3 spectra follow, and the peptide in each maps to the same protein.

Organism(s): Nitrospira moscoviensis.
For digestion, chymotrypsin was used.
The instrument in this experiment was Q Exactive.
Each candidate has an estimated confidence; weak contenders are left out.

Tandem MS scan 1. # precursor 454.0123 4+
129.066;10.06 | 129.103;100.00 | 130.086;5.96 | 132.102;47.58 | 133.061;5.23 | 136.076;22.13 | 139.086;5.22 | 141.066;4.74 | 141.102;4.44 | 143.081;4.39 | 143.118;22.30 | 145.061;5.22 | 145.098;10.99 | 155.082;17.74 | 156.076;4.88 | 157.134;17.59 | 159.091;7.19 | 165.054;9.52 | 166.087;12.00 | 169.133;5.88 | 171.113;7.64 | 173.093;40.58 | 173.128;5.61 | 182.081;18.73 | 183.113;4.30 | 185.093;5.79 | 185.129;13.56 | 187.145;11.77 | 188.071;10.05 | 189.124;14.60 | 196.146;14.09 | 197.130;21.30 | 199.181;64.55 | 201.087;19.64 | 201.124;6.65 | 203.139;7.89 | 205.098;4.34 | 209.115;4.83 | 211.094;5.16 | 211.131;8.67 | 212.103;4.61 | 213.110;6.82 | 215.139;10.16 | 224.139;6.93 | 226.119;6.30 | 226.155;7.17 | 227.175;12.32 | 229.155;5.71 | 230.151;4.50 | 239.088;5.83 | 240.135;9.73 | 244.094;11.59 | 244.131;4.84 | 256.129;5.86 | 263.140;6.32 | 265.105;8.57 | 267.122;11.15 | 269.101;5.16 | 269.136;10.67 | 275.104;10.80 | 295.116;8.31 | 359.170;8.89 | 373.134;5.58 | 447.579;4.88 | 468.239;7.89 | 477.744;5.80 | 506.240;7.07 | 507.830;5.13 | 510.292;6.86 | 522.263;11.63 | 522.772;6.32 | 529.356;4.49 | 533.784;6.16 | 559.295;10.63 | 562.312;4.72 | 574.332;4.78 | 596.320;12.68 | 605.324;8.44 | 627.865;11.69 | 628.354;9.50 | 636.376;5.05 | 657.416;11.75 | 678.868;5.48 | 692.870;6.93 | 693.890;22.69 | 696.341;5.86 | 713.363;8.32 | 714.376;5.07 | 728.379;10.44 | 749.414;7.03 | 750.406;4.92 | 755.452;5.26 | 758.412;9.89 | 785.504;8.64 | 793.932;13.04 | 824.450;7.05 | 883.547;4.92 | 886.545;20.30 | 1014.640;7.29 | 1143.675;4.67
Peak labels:
199.181 → a2
132.102 → y1
693.890 → y12 2+
886.545 → y8
185.129 → y2-H2O
793.932 → y14 2+
227.175 → b2
627.865 → y11-NH3 2+
758.412 → y13 2+
785.504 → y7
203.139 → y2
1014.640 → y9
749.414 → y13-H2O 2+
373.134 → int EDQ
507.830 → y9 2+
636.376 → y11 2+
1143.675 → y10
Putative peptide: LLAEDQEKTKQRVAAL, probability 0.99

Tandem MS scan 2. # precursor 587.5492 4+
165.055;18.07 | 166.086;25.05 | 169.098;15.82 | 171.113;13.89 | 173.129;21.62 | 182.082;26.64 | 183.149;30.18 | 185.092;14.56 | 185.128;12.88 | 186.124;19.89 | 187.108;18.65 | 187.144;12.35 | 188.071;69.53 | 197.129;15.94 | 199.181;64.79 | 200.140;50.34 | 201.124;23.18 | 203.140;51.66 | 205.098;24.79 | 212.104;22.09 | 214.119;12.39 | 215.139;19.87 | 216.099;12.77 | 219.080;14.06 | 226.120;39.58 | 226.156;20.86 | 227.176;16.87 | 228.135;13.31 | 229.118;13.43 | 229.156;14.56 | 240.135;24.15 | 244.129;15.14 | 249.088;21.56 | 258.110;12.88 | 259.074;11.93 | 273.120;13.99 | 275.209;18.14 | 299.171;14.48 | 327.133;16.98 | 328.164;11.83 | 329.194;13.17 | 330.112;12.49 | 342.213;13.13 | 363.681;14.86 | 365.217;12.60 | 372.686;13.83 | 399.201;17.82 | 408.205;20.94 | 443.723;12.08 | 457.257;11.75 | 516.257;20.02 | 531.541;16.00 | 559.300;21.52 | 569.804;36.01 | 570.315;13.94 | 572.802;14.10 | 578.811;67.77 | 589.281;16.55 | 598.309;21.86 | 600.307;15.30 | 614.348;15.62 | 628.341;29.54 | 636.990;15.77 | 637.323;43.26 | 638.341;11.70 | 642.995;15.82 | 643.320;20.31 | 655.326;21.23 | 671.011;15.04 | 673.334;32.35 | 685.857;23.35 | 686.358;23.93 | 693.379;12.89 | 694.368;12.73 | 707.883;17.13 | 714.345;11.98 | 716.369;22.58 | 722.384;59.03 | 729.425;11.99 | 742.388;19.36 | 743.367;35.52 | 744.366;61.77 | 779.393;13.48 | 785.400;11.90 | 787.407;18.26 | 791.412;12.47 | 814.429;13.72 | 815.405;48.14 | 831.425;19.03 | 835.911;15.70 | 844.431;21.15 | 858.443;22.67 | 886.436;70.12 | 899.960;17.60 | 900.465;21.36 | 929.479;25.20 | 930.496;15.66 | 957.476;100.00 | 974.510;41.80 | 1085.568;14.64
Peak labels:
957.476 → b10
886.436 → b9
578.811 → b12 2+
744.366 → b7
203.140 → y2
815.405 → b8
569.804 → b12-H2O 2+
743.367 → b15 2+
673.334 → b6
628.341 → b13 2+
929.479 → a10
686.358 → b14 2+ iso1
685.857 → b14 2+
858.443 → a9
716.369 → a7
900.465 → b18 2+ iso1
655.326 → b6-H2O
408.205 → b8 2+
787.407 → a8
399.201 → b8-H2O 2+
899.960 → b18 2+
642.995 → b19 3+
835.911 → b17 2+
600.307 → b18 3+
363.681 → b7-H2O 2+
1085.568 → b11
372.686 → b7 2+
329.194 → b3
342.213 → int AAAK
185.128 → y2-H2O
791.412 → y7
214.119 → int AAA
443.723 → b9 2+
328.164 → b6-H2O 2+
457.257 → b4
Putative peptide: TARQESAAAAKAVDDANKQM(ox)AAL, probability 0.99

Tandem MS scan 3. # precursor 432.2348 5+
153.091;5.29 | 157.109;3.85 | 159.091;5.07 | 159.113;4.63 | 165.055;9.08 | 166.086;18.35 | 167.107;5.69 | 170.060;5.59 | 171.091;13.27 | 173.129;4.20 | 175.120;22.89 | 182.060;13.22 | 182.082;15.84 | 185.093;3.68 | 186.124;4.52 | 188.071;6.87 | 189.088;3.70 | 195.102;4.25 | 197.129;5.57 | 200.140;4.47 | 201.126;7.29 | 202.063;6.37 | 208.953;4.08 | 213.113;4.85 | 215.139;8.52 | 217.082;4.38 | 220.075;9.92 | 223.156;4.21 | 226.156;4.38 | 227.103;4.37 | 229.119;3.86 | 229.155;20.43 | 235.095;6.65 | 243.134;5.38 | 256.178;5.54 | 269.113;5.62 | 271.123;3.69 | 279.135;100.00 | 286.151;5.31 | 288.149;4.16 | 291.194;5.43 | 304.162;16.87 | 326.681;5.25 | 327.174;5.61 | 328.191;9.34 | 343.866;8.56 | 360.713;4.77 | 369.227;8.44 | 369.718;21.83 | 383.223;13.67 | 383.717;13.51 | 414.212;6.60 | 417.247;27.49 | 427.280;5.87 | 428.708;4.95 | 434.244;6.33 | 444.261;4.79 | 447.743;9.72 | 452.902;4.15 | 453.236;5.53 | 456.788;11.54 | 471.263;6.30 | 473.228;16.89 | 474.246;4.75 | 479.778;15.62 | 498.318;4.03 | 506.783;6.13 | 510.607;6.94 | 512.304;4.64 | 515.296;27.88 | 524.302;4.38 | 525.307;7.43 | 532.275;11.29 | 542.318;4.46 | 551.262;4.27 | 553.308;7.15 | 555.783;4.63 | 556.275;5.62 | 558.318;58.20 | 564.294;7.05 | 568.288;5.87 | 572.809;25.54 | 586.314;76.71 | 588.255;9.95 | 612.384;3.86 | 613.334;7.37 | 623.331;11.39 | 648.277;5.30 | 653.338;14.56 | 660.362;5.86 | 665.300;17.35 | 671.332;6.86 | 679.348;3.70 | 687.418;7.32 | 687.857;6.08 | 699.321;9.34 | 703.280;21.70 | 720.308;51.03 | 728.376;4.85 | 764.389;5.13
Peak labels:
515.296 → y9 2+
417.247 → y3
572.809 → y10 2+
175.120 → y1
473.228 → int ELET
304.162 → y2
479.778 → y8 2+
653.338 → b6-NH3
383.223 → b7-H2O 2+
383.717 → b7-NH3 2+
623.331 → y11 2+
532.275 → y4
447.743 → b8-H2O 2+
343.866 → y9 3+
564.294 → y10-NH3 2+
414.212 → int RAGE
471.263 → y8-NH3 2+
506.783 → y9-NH3 2+
687.857 → y12 2+
427.280 → int ARAK
556.275 → b10-NH3 2+
327.174 → b6-NH3 2+
286.151 → y2-H2O
326.681 → b6-H2O 2+
444.261 → y7 2+
555.783 → b10-H2O 2+
524.302 → b5-NH3
157.109 → y1-H2O
679.348 → y12-NH3 2+
Putative peptide: QKRAGELETDAARAKDLER, probability 0.99

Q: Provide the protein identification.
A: OmpA-like domain-containing protein (NITMOv2_2507, A0A0K2GD97).

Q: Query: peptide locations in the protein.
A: TARQESAAAAKAVDDANKQMAAL (140-162), QKRAGELETDAARAKDLER (219-237), LLAEDQEKTKQRVAAL (265-280).

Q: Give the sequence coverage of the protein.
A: 11%, that is 58 of 513 residues.